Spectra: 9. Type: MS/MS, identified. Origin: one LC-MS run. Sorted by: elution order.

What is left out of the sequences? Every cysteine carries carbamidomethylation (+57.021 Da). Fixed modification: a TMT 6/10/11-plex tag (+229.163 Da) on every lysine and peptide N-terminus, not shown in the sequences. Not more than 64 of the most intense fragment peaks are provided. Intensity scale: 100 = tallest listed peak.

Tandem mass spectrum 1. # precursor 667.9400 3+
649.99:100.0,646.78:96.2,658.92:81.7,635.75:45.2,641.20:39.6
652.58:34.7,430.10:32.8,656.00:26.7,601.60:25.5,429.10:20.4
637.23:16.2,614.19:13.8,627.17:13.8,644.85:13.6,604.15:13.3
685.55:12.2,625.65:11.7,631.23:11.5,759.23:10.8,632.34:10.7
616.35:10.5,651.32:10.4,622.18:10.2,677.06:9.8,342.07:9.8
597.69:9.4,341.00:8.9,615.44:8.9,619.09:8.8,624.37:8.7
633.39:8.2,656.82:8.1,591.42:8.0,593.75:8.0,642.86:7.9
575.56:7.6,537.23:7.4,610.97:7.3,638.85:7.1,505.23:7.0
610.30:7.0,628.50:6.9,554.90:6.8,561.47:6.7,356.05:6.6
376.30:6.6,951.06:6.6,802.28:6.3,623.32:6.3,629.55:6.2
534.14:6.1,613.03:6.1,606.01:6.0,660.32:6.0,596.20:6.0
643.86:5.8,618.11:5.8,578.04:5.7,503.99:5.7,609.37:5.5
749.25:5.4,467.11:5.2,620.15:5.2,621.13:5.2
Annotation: 759.23 is y(6), 554.90 is y(9)^2 +GYE, 749.25 is y(13)^2, 505.23 is b(2) +CD, 622.18 is b(9)^2, 637.23 is a(3)
Proposed sequence: CDCAGTGYEGTHCER - good
Monoisotopic mass: 2000.7978 Da
Backbone bonds with an ion: 3 of 14
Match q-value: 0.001
Taxon: Homo sapiens
Order not fixed by the main ion series: C1-D2, C3-T6, G7-E9, G10-R15

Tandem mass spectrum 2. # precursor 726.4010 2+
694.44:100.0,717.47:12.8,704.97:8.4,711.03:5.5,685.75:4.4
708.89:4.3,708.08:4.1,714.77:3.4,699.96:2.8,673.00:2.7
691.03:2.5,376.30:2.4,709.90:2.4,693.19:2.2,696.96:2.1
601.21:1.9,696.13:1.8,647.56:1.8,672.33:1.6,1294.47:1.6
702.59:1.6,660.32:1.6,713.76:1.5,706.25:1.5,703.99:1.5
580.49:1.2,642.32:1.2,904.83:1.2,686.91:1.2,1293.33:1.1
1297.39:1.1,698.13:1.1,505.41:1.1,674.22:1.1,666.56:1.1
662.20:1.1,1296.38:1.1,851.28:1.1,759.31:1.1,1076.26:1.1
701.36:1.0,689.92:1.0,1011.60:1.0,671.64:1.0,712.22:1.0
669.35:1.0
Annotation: 376.30 is y(1) +K, 693.19 is y(4) +LGM(ox), 717.47 is parent-H2O^2
Proposed sequence: NQEASLGM(ox)K - good
Monoisotopic mass: 1450.7856 Da
Backbone bonds with an ion: 2 of 8
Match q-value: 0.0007
Taxon: Homo sapiens
Order not fixed by the main ion series: N1-S5, L6-M8

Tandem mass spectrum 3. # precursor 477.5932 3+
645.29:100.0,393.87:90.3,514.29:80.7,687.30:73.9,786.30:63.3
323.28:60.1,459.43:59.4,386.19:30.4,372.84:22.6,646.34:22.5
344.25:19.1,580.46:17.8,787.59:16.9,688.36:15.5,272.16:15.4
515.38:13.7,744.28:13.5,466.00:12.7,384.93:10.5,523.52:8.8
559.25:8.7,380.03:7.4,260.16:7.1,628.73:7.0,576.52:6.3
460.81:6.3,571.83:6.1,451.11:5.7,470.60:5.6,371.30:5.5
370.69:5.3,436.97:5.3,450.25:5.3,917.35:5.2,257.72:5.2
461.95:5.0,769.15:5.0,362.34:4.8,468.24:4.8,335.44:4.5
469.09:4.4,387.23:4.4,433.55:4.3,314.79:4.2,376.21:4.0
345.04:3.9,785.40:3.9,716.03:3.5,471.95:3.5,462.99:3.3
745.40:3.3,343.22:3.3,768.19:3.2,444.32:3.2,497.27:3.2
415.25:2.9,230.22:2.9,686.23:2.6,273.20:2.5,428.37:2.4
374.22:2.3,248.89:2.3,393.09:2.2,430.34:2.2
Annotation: 272.16 is y(2) +PR, 386.19 is y(3) +N, 514.29 is y(4) +Q, 645.29 is y(5) +M, 323.28 is y(5)^2, 744.28 is y(6) +V, 372.84 is y(6)^2, 343.22 is b(1) +L, 444.32 is b(2) +T, 559.25 is b(3) +D, 687.30 is b(4) +Q, 344.25 is b(4)^2, 786.30 is b(5) +V, 393.87 is b(5)^2, 459.43 is b(6)^2 +M, 523.52 is b(7)^2 +Q, 580.46 is b(8)^2 +N, 384.93 is b(5)-H2O^2, 387.23 is y(3) iso1, 515.38 is y(4) iso1, 646.34 is y(5) iso1, 688.36 is b(4) iso1, 745.40 is y(6) iso1
Proposed sequence: LTDQVMQNPR - firm
Monoisotopic mass: 1429.7550 Da
Backbone bonds with an ion: 8 of 9
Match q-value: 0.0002
Taxon: Homo sapiens
Order not fixed by the main ion series: P9-R10

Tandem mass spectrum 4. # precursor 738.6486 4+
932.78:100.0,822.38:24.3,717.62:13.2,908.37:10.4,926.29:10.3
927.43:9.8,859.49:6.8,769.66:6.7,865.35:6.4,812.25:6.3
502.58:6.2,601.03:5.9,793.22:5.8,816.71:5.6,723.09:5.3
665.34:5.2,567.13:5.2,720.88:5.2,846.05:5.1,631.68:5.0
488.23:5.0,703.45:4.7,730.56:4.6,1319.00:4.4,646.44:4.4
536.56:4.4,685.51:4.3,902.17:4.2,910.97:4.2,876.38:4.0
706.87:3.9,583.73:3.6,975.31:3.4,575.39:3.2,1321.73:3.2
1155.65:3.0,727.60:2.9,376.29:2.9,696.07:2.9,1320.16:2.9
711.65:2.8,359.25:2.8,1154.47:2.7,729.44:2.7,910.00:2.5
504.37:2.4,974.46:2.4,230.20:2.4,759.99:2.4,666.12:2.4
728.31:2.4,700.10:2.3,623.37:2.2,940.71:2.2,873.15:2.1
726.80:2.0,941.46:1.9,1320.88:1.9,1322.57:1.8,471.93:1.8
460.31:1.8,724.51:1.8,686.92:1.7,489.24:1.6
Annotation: 376.29 is y(1) +K, 504.37 is y(2) +Q, 575.39 is y(3) +A, 646.44 is y(4) +A, 696.07 is y(8)^2, 876.38 is y(11)^2 +EMT, 822.38 is y(15)^3, 488.23 is b(2) +EE, 846.05 is b(10)^2, 460.31 is a(2), 489.24 is b(2) iso1
Proposed sequence: EEPKEEEMTEEEKAAQK - firm
Monoisotopic mass: 2950.5617 Da
Backbone bonds with an ion: 8 of 16
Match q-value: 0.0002
Taxon: Homo sapiens
Order not fixed by the main ion series: E1-E2, P3-E6, E7-T9, E11-K13

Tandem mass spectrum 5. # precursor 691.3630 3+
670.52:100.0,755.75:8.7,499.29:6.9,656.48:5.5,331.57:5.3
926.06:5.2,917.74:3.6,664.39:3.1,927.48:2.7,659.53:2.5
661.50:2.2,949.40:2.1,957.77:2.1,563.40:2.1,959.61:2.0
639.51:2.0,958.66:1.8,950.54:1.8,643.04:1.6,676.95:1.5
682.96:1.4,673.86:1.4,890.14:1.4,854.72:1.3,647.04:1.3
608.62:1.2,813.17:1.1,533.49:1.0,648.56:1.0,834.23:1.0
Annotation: 661.50 is y(3) +KER, 331.57 is y(3)^2, 755.75 is y(11)^2, 664.39 is b(4), 949.40 is b(13)^2
Proposed sequence: AM(ox)DTLGIEYGDKER - good
Monoisotopic mass: 2071.0662 Da
Backbone bonds with an ion: 4 of 13
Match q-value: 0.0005
Taxon: Homo sapiens
Order not fixed by the main ion series: A1-D3, L5-D11, K12-E13

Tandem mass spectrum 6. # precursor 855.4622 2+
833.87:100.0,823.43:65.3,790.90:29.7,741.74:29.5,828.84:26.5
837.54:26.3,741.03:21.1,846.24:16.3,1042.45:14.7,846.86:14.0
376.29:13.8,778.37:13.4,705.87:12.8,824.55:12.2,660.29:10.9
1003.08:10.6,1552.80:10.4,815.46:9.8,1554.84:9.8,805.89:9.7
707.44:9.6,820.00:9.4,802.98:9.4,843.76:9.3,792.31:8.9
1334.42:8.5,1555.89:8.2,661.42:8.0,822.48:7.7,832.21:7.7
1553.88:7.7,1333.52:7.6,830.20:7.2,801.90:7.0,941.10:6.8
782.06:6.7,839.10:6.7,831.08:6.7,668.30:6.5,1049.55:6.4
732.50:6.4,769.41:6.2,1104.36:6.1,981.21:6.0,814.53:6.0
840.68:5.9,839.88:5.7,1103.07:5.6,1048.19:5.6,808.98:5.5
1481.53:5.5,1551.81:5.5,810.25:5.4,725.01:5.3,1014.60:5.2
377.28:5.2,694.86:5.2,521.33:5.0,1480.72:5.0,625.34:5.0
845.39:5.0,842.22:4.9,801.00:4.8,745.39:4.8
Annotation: 376.29 is y(1) +K, 707.44 is y(4) +TTE, 778.37 is y(5) +A, 1042.45 is y(7) +TY, 1333.52 is y(10) +GSF, 521.33 is b(3) +FGS, 668.30 is b(4) +F, 769.41 is b(5) +T, 1104.36 is b(8) +YAT, 1334.42 is b(10) +TE, 846.24 is parent-H2O^2
Proposed sequence: FGSFTYATTEK - good
Monoisotopic mass: 1708.9078 Da
Backbone bonds with an ion: 8 of 10
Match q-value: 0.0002
Taxon: Homo sapiens
Order not fixed by the main ion series: G2-S3, T9-E10

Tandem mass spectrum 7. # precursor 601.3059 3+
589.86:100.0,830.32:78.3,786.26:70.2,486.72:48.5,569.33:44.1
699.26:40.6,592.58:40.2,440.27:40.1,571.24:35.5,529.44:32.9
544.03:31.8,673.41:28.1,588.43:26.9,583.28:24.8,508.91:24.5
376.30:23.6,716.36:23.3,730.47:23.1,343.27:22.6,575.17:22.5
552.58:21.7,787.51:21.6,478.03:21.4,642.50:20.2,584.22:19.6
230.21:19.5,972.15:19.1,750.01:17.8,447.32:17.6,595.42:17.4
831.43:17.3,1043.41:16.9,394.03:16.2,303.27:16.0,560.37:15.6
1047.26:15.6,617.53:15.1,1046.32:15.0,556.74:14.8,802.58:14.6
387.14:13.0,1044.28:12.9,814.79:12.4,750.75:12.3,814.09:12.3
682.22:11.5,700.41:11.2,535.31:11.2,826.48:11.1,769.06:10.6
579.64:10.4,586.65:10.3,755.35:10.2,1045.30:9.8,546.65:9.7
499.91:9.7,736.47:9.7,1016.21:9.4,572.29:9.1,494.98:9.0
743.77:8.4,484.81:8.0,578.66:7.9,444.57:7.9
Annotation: 303.27 is y(2) +QR, 571.24 is y(4) +MH, 699.26 is y(5) +Q, 786.26 is y(6) +S, 486.72 is y(7)^2 +W, 544.03 is y(8)^2 +N, 617.53 is y(9)^2 +F, 730.47 is y(11)^2 +PE, 343.27 is b(1) +I, 569.33 is b(3) +PE, 716.36 is b(4) +F, 830.32 is b(5) +N, 508.91 is b(6)^2 +W, 499.91 is b(6)-H2O^2, 440.27 is b(2) or y(3), 595.42 is parent-H2O^3, 572.29 is y(4) iso1, 700.41 is y(5) iso1, 831.43 is b(5) iso1
Proposed sequence: IPEFNWSQMHQR - firm
Monoisotopic mass: 1800.8933 Da
Backbone bonds with an ion: 8 of 11
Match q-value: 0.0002
Taxon: Homo sapiens
Order not fixed by the main ion series: P2-E3, M9-H10, Q11-R12

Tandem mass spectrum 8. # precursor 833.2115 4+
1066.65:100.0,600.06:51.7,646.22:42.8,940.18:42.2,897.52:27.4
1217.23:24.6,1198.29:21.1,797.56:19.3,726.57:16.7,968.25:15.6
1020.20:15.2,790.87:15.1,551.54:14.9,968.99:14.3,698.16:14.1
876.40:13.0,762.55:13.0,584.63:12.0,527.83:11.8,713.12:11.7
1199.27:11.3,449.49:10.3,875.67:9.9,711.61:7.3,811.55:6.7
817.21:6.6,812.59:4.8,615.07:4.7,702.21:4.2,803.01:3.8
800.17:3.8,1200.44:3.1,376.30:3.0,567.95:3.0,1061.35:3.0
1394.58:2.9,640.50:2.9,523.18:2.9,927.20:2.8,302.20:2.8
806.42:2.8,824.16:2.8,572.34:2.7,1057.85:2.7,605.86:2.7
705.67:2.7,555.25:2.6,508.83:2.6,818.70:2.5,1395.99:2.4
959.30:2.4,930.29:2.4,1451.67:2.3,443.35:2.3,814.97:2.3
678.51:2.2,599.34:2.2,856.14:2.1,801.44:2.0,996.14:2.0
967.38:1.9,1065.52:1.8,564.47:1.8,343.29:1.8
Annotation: 343.29 is y(3) +APR, 572.34 is y(5) +TQ, 897.52 is y(8) +PPM, 449.49 is y(8)^2, 551.54 is y(10)^2 +GM(ox), 1198.29 is y(11) +P, 600.06 is y(11)^2, 1394.58 is y(13) +PV, 698.16 is y(13)^2, 1451.67 is y(14) +G, 726.57 is y(14)^2, 875.67 is y(17)^2 +AVQ, 443.35 is b(4)^2, 615.07 is b(9)^2, 713.12 is b(11)^2 +PV, 762.55 is b(12)^2 +V, 876.40 is b(15)^2 +GAV, 940.18 is b(16)^2 +Q, 968.99 is b(17)^2 +G, 1066.65 is b(19)^2 +PV, 1217.23 is b(22)^2 +PGM(ox), 640.50 is b(2)-H2O, 790.87 is y(15)^2 or b(13)^2, 1199.27 is y(11) iso1
Proposed sequence: KAVQGGGATPVVGAVQGPVPGM(ox)PPMTQAPR - firm
Monoisotopic mass: 3328.8154 Da
Backbone bonds with an ion: 13 of 29
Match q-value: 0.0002
Taxon: Homo sapiens
Order not fixed by the main ion series: K1-Q4, G5-T9, P10-V11, A14-V15, P18-V19, G21-M22, P23-M25, T26-Q27, A28-R30

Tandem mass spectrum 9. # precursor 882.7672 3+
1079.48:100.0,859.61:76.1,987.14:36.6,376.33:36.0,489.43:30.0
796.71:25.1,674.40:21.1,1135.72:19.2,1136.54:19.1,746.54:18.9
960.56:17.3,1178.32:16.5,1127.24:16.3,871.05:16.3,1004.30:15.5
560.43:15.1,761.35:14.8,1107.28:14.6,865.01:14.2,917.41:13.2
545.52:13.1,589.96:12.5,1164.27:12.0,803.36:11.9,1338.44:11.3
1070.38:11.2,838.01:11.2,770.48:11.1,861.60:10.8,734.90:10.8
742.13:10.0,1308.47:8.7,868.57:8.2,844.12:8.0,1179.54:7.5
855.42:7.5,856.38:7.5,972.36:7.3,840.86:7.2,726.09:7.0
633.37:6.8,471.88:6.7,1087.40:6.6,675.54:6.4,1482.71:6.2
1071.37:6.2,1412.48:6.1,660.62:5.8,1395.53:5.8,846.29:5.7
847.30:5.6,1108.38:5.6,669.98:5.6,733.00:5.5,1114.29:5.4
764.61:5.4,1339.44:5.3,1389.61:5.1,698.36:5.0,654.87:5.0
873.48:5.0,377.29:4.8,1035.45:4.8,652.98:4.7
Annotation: 376.33 is y(1) +K, 489.43 is y(2) +L, 560.43 is y(3) +A, 674.40 is y(4) +N, 803.36 is y(5) +E, 917.41 is y(6) +N, 1004.30 is y(7) +S, 1164.27 is y(8) +C, 1308.47 is y(10) +GS, 654.87 is y(10)^2, 734.90 is y(11)^2 +C, 770.48 is y(12)^2 +A, 844.12 is y(13)^2 +M(ox), 633.37 is b(4), 746.54 is b(5) +L, 859.61 is b(6) +I, 960.56 is b(7) +T, 1107.28 is b(8) +M(ox), 1178.32 is b(9) +A, 589.96 is b(9)^2, 1338.44 is b(10) +C, 669.98 is b(10)^2, 1395.53 is b(11) +G, 698.36 is b(11)^2, 1482.71 is b(12) +S, 742.13 is b(12)^2, 987.14 is b(16)^2, 1079.48 is b(18)^2 +NA, 761.35 is y(12)-H2O^2, 733.00 is b(12)-H2O^2, 1070.38 is b(18)-H2O^2, 377.29 is y(1) iso1, 675.54 is y(4) iso1, 1108.38 is b(8) iso1, 1339.44 is b(10) iso1
Proposed sequence: GMSQLITM(ox)ACGSCSNENALK - firm
Monoisotopic mass: 2645.2687 Da
Backbone bonds with an ion: 16 of 19
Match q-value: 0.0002
Taxon: Homo sapiens
Order not fixed by the main ion series: G1-Q4

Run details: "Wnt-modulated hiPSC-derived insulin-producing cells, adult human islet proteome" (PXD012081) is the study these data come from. Source species: Homo sapiens. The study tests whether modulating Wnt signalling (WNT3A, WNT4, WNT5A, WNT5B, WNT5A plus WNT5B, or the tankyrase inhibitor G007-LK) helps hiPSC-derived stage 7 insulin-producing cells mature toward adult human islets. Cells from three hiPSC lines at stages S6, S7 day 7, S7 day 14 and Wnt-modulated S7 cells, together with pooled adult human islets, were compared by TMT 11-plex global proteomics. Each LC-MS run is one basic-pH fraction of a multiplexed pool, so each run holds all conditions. Proteins were subjected to digestion with trypsin. Instrument and fragmentation method: Orbitrap Fusion, CID. Fragment masses are of low resolution, good to about 0.5 m/z.